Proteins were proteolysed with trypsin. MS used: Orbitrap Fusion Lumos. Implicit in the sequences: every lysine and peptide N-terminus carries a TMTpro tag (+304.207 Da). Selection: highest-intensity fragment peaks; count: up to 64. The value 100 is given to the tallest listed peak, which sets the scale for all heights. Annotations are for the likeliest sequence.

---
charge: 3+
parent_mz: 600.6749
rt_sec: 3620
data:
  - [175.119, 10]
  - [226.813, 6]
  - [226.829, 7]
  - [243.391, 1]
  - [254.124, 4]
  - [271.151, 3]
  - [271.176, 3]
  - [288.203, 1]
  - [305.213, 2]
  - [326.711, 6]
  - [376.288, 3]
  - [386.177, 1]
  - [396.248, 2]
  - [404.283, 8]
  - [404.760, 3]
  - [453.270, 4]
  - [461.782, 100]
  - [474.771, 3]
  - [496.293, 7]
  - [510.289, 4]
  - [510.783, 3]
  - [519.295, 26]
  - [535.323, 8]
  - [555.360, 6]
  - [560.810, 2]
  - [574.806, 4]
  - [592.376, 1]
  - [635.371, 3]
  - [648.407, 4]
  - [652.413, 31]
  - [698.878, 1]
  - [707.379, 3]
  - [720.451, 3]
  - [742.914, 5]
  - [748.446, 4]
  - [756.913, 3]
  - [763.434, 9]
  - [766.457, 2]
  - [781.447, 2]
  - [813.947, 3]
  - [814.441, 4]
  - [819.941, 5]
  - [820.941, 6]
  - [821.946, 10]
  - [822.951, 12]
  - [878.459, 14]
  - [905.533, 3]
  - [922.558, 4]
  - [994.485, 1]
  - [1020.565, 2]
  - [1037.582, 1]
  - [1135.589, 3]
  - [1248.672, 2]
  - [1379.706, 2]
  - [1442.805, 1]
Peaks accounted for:
m/z 175.119: y(1)
m/z 288.203: y(2)
m/z 555.360: y(5)
m/z 652.413: y(6)
m/z 326.711: y(6)++
m/z 404.760: y(7)++
m/z 922.558: y(8)
m/z 461.782: y(8)++
m/z 1037.582: y(9)
m/z 519.295: y(9)++
m/z 698.878: y(12)++
m/z 404.283: b(1)
m/z 535.323: b(2)
m/z 648.407: b(3)
m/z 763.434: b(4)
m/z 878.459: b(5)
m/z 574.806: b(7)++
m/z 707.379: b(10)++
m/z 756.913: b(11)++
m/z 271.176: y(2)-NH3
m/z 396.248: y(7)-NH3++
m/z 905.533: y(8)-NH3
m/z 453.270: y(8)-NH3++
m/z 1020.565: y(9)-NH3
m/z 510.783: y(9)-NH3++
m/z 1135.589: y(10)-NH3
m/z 1248.672: y(11)-NH3
m/z 1379.706: y(12)-NH3
m/z 376.288: a(1)
m/z 271.151: internal NR
m/z 386.177: internal N(deam)NR
m/z 305.213: tag ion
Likeliest peptide: VMIDN(deam)NRPPAVLR
Chance of being right: 99%
Mods: deamidation on N5
Calculated mass: 1799.0048 Da
Mass error: -1.1 ppm
Cleavages seen: 11 of 12
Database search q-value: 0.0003
Neutral mass: 1799.003 Da
Stretches of unproven order: P9-A10